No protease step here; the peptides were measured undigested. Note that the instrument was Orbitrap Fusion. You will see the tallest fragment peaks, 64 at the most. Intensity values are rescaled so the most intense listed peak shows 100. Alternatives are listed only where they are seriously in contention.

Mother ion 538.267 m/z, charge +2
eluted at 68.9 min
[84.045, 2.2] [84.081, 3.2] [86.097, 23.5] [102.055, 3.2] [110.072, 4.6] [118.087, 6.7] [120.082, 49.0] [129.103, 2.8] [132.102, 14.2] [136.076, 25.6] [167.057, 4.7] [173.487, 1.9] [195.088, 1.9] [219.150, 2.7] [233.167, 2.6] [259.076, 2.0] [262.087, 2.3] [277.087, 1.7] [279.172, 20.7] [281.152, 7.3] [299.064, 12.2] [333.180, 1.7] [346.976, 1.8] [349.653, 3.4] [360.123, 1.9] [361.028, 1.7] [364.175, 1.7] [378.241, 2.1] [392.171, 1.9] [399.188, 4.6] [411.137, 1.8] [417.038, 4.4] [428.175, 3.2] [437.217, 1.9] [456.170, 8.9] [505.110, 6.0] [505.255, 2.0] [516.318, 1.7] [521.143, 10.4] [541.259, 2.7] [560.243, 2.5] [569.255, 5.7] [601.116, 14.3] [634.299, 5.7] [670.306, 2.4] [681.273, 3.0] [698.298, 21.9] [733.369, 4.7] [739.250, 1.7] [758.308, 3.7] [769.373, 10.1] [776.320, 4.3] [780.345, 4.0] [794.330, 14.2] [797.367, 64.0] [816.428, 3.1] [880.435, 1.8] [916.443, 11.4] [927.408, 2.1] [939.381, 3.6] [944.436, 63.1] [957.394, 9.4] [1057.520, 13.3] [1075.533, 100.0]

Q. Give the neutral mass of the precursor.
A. 1074.519 Da [(m/z − 1.00728) × 2].

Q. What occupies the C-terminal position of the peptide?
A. Leucine or isoleucine (L/I)

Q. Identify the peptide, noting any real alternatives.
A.
1. NM(+15.99)GHIEVFL | firm, 99%

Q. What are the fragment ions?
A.
- 132.102: y1
- 279.172: y2
- 378.241: y3
- 262.087: b2
- 456.170: b4
- 569.255: b5
- 698.298: b6
- 349.653: b6^2
- 797.367: b7
- 399.188: b7^2
- 944.436: b8
- 392.171: b4-CH4SO
- 505.255: b5-CH4SO
- 634.299: b6-CH4SO
- 681.273: b6-NH3
- 733.369: b7-CH4SO
- 780.345: b7-NH3
- 880.435: b8-CH4SO
- 927.408: b8-NH3
- 428.175: a4
- 541.259: a5
- 670.306: a6
- 769.373: a7
- 916.443: a8
- 1075.533: p
- 195.088: int. GH
- 437.217: int. GHIE
- 84.045: immonium E-H2O
- 86.097: immonium L/I
- 102.055: immonium E
- 110.072: immonium H
- 120.082: immonium F

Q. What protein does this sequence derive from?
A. Glomulin (GLMN, Q92990), residues 316 to 324.

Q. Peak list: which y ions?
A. y1, y2 and y3.

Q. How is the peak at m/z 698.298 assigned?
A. m/z 698.298: b6, the first 6 residues (NMGHIE), charge 1+.